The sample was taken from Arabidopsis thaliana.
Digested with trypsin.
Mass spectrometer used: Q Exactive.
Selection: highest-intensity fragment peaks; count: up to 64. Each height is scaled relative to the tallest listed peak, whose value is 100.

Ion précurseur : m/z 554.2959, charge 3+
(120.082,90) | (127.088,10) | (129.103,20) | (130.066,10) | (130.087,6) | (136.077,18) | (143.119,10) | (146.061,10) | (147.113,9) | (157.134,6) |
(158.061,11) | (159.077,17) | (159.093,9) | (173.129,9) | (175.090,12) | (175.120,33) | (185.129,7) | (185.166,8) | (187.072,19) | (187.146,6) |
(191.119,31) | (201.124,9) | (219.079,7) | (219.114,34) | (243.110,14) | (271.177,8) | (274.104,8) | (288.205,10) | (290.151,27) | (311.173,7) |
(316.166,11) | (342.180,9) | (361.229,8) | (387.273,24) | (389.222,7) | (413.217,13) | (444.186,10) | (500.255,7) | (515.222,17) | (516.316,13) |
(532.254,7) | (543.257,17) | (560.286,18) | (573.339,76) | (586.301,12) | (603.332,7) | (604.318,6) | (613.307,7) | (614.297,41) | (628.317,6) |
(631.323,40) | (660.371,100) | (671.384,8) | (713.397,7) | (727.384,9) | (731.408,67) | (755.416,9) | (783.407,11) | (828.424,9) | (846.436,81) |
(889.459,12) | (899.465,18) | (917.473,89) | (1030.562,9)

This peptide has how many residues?
17 amino acid residues.

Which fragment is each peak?
y(1) +R at 175.120, y(2) +I at 288.205, y(3) +V at 387.273, y(4) +E at 516.316, y(5) +G at 573.339, y(6) +S at 660.371, y(7) +A at 731.408, y(8) +D at 846.436, y(9) +A at 917.473, y(10) +L at 1030.562, b(2) +FA at 219.114, b(3) +A at 290.151, b(4) +V at 389.222, b(6) +GN at 560.286, b(7) +A at 631.323, y(2)-NH3 at 271.177, y(7)-H2O at 713.397, y(8)-H2O at 828.424, y(9)-H2O at 899.465, y(13)-NH3²⁺ at 628.317, b(6)-NH3 at 543.257, b(7)-H2O at 613.307, b(7)-NH3 at 614.297, b(8)-NH3 at 727.384, a(2) at 191.119, a(7) at 603.332, internal AL-CO at 157.134, internal AS at 159.077, internal AL at 185.129, internal AD at 187.072, internal GNA at 243.110, internal DAS at 274.104, internal AVGN at 342.180, Imm-F at 120.082

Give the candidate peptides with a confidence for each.
1. FAAVGNALADASGEVIR - high

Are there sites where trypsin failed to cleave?
No.

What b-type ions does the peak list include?
b2, b3, b4, b6 and b7.

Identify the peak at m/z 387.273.
m/z 387.273, ion y(3), the last 3 residues (VIR), charge 1+.